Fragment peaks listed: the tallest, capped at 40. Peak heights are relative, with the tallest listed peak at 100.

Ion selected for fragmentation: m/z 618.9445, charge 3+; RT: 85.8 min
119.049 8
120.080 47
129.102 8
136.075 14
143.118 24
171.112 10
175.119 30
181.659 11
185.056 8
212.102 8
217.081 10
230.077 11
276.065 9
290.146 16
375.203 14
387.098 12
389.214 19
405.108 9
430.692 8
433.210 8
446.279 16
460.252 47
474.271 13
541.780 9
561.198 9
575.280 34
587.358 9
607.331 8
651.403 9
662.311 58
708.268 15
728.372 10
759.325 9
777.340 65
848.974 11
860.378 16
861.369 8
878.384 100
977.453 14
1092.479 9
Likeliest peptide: GLFGVEC(cam)DVTDSDAVDR
Assignment confidence: secure, 99%
Next best: n/a
Elemental formula: C76H119N21O31S | Monoisotopic mass: 1853.8102 Da | Cleavages seen: 13 of 16 | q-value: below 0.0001 | Source protein: 3-oxoacyl-[acyl-carrier-protein] reductase MabA (mabA, P9WGT3) | Species: Mycobacterium tuberculosis
Peak labels:
175.12 y1
290.15 y2
389.21 y3
460.25 y4
575.28 y5
662.31 y6
777.34 y7
1092.48 y10
171.11 b2
375.20 b4
474.27 b5
878.38 b8
977.45 b9
759.33 y7-H2O
860.38 y8-H2O
861.37 y8-NH3
430.69 y8-H2O²⁺
143.12 a2
446.28 a5
217.08 internal TD
276.07 internal C(cam)D
387.10 internal EC(cam)D-H2O
405.11 internal EC(cam)D
433.21 internal FGVE
120.08 F immonium

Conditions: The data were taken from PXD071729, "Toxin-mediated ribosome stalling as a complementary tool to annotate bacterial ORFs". The biological material was derived from Mycobacterium tuberculosis H37Rv. Protease used: trypsin. What were the spectra measured on? Orbitrap Eclipse.